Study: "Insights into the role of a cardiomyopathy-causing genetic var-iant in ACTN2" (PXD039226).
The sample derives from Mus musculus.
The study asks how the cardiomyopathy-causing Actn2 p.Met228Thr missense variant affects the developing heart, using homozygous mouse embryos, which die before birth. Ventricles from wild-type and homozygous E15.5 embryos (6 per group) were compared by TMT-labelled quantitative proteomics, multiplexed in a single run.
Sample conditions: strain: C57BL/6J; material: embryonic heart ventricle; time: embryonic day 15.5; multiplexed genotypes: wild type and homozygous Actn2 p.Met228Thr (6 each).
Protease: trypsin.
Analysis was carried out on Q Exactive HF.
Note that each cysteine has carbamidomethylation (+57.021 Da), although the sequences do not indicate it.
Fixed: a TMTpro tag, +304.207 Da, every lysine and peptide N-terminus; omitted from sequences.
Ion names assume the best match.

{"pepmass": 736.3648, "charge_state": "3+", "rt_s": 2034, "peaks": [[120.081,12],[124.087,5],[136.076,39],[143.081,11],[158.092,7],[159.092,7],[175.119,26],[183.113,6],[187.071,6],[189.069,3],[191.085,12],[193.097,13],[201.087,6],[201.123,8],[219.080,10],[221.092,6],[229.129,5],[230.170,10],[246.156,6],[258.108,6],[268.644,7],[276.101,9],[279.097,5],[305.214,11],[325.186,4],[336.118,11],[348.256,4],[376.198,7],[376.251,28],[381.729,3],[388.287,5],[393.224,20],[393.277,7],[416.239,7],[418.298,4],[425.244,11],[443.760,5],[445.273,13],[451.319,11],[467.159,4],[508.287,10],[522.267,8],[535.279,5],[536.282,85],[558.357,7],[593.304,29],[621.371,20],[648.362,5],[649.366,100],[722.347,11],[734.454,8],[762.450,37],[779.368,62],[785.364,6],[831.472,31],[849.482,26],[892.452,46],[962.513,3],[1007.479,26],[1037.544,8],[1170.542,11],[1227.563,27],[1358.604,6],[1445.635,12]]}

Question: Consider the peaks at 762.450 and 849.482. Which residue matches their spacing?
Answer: gap=87.032; residue=serine (S); residue mass=87.032

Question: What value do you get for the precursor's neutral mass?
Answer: From (m/z − 1.00728) × 3 we get 2206.073 Da.

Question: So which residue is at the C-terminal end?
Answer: Residue: arginine (R).

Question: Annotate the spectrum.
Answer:
175.119 → y1+ +R
246.156 → y2+ +A
393.224 → y3+ +F
522.267 → y4+ +E
593.304 → y5+ +A
722.347 → y6+ +E
779.368 → y7+ +G
892.452 → y8+ +L
1007.479 → y9+ +D
1170.542 → y10+ +Y
1227.563 → y11+ +G
1358.604 → y12+ +M
1445.635 → y13+ +S
376.251 → b1+ +A
536.282 → b2+ +C
649.366 → b3+ +L
762.450 → b4+ +I
849.482 → b5+ +S
1037.544 → b7+ +MG
158.092 → y1-NH3+
229.129 → y2-NH3+
376.198 → y3-NH3+
831.472 → b5-H2O+
962.513 → b6-H2O+
348.256 → a1+
508.287 → a2+
621.371 → a3+
734.454 → a4+
183.113 → internal-IS-H2O
187.071 → internal-GE
189.069 → internal-MG
191.085 → internal-SM-CO
193.097 → internal-GY-CO
201.087 → internal-EA
201.123 → internal-IS
219.080 → internal-SM
221.092 → internal-GY
258.108 → internal-GEA
276.101 → internal-SMG
279.097 → internal-YD
336.118 → internal-GYD
467.159 → internal-MGYD
120.081 → imm(F)
136.076 → imm(Y)
305.214 → tag ion

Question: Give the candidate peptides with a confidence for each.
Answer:
  ACLISMGYDLGEAEFAR (very strong)

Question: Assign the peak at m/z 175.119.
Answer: Ion y1+ is the peak at m/z 175.119: the last residue (R), charge 1+.

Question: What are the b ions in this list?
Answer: b1, b2, b3, b4, b5 and b7.